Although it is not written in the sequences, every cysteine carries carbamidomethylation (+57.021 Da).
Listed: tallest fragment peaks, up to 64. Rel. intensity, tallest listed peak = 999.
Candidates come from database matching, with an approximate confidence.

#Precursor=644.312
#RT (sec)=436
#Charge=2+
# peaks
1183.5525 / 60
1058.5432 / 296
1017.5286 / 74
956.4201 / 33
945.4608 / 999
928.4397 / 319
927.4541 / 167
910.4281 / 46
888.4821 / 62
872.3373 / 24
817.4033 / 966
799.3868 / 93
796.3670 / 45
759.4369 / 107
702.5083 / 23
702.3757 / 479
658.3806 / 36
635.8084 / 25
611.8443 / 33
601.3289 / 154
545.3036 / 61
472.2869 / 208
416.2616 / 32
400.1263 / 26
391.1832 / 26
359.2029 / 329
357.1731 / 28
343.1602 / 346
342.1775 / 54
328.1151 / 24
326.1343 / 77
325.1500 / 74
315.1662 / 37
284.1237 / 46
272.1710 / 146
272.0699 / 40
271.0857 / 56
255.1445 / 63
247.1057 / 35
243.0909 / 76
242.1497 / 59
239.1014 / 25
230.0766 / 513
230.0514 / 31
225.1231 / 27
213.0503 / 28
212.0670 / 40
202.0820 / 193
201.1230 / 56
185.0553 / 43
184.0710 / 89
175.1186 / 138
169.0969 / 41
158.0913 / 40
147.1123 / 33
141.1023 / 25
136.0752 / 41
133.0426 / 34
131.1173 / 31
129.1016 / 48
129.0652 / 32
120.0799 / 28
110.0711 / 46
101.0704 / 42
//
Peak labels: y1 +R = 175.1186; y2 +P = 272.1710; y3 +S = 359.2029; y4 +I = 472.2869; y5 +E = 601.3289; y6 +T = 702.3757; y7 +D = 817.4033; y8 +Q = 945.4608; y9 +L = 1058.5432; b2 +ND = 230.0766; b3 +L = 343.1602; y1-NH3 = 158.0913; y2-NH3 = 255.1445; y3-NH3 = 342.1775; y7-H2O = 799.3868; y8-H2O = 927.4541; y8-NH3 = 928.4397; b2-H2O = 212.0670; b2-NH3 = 213.0503; b3-H2O = 325.1500; b3-NH3 = 326.1343; a2 = 202.0820; a3 = 315.1662; internal IS = 201.1230; internal LQ = 242.1497; internal DLQ = 357.1731; imm Q = 101.0704
Leading candidate: NDLQDTEISPR
P(correct): 99%
PTMs: none
Monoisotopic mass: 1286.6103 Da
Intensity explained: 79%
Bond coverage: 9 of 10
Order taken from the database: N1-D2

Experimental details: Digest: trypsin. Instrument: Orbitrap Fusion Lumos.